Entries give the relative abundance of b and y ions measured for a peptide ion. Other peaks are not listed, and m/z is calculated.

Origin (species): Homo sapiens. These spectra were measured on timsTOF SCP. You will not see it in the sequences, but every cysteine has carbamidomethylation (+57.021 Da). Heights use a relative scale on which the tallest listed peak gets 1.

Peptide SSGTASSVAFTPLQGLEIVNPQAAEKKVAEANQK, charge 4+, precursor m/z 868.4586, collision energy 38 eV
333.140 0.598 [b4]
404.178 0.649 [b5]
460.251 0.546 [y4]
491.210 0.722 [b6]
589.294 0.629 [y5]
660.331 0.485 [y6]
677.310 0.619 [b8]
748.347 0.361 [b9]
756.412 0.763 [y14^2]
813.434 0.660 [y15^2]
862.968 0.649 [y16^2]
887.495 0.103 [y8]
895.416 0.433 [b10]
919.510 0.722 [y17^2]
984.031 1.000 [y18^2]
996.463 0.567 [b11]
1133.114 0.124 [y21^2]
1144.632 0.567 [y10]
1286.706 0.217 [y12]

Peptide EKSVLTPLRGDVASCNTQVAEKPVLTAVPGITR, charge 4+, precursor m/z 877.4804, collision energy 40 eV
258.145 0.675 [b2]
272.166 0.758 [y5^2]
276.167 0.331 [y2]
345.177 0.172 [b3]
357.219 0.318 [y7^2]
444.245 0.140 [b4]
446.272 0.236 [y4]
543.325 1.000 [y5]
557.329 0.408 [b5]
562.345 0.146 [y11^2]
626.393 0.401 [y12^2]
642.393 0.522 [y6]
648.370 0.287 [b12^2]
658.377 0.268 [b6]
713.430 0.146 [y7]
727.404 0.414 [b14^2]
814.478 0.083 [y8]
839.996 0.350 [y16^2]
864.441 0.395 [b16^2]
914.965 0.395 [b17^2]
927.562 0.229 [y9]
1026.631 0.070 [y10]
1071.073 0.166 [y20^2]
1106.591 0.057 [y21^2]
1123.683 0.127 [y11]
1196.663 0.057 [b11]
1251.778 0.064 [y12]

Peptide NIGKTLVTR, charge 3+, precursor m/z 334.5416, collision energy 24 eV
276.167 1.000 [y2]
375.235 0.798 [y3]
387.745 0.651 [y7^2]
488.319 0.532 [y4]
589.367 0.514 [y5]
774.483 0.174 [y7]

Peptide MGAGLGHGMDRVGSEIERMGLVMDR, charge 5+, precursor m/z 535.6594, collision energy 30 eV
290.146 0.627 [y2]
411.204 0.500 [y7^2]
421.186 1.000 [y3]
489.255 0.627 [y8^2]
520.255 0.351 [y4]
553.776 0.521 [y9^2]
610.318 0.670 [y10^2]
633.339 0.426 [y5]
681.314 0.691 [b8]
690.360 0.627 [y6]
718.355 0.958 [y12^2]
746.866 0.776 [y13^2]
796.400 0.255 [y14^2]
821.401 0.585 [y7]
849.390 0.660 [b17^2]

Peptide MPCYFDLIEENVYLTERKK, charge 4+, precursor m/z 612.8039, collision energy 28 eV
389.131 0.898 [b3]
431.309 0.286 [y3]
469.277 0.735 [y7^2]
552.195 0.326 [b4]
575.833 0.582 [y9^2]
640.354 1.000 [y10^2]
661.399 0.735 [y5]
704.875 0.704 [y11^2]
761.417 0.979 [y12^2]
774.483 0.449 [y6]
814.290 0.479 [b6]
875.473 0.867 [y14^2]
927.374 0.796 [b7]
937.547 0.398 [y7]

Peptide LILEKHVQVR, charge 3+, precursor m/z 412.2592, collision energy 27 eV
274.187 0.326 [y2]
319.690 0.731 [y5^2]
383.738 0.582 [y6^2]
402.246 0.599 [y3]
448.259 0.229 [y7^2]
481.295 0.141 [b8^2]
501.314 1.000 [y4]
504.801 0.736 [y8^2]
561.343 0.414 [y9^2]
638.373 0.965 [y5]
766.468 0.273 [y6]
895.511 0.203 [y7]
1008.595 0.115 [y8]

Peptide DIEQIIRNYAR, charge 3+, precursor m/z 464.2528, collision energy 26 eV
358.161 0.265 [b3]
396.727 0.637 [y6^2]
409.219 0.461 [y3]
453.269 0.765 [y7^2]
517.299 0.618 [y8^2]
523.262 1.000 [y4]
573.301 0.637 [b9^2]
581.820 0.843 [y9^2]
638.362 0.824 [y10^2]